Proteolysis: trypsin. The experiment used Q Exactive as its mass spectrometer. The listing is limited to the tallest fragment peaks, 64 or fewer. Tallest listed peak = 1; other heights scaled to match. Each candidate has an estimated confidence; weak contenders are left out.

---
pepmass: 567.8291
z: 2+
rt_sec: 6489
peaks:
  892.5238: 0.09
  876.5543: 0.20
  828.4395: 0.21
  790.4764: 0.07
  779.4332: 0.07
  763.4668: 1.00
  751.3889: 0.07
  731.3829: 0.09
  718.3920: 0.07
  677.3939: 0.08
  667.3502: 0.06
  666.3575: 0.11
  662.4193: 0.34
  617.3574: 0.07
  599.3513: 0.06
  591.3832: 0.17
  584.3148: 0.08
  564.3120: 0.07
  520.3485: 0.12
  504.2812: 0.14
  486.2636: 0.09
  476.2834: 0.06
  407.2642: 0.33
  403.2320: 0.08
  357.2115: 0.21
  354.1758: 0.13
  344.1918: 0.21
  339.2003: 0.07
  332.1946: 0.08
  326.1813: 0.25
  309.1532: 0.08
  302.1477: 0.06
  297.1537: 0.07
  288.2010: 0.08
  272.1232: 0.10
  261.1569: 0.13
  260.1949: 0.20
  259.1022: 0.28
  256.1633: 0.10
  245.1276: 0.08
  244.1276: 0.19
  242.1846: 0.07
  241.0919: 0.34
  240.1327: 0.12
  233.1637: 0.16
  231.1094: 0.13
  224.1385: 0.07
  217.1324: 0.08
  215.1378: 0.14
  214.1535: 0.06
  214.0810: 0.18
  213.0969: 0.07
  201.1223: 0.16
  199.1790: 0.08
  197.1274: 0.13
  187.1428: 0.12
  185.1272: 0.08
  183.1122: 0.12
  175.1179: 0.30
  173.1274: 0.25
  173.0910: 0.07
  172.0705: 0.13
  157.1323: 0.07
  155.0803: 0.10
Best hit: GGGSITAALFLK (99%)
PTMs: none
Elemental formula: C52H87N13O15
Calculated monoisotopic mass: 1133.6445 Da
Precursor error: -0.7 ppm
Bond coverage: 8 of 11
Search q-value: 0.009
Measured neutral mass: 1133.644 Da
Residues whose order the peaks leave open: L11-K12
Annotation:
b3 172.0705
a4 231.1094
b4-H2O 241.0919
y2-H2O 242.1846
internal TAA 244.1276
internal AAL 256.1633
b4 259.1022
y2 260.1949
internal ALF 332.1946
b5-H2O 354.1758
internal ITAA 357.2115
internal AALF 403.2320
y3 407.2642
y4 520.3485
y5 591.3832
y6 662.4193
y7 763.4668
y8 876.5543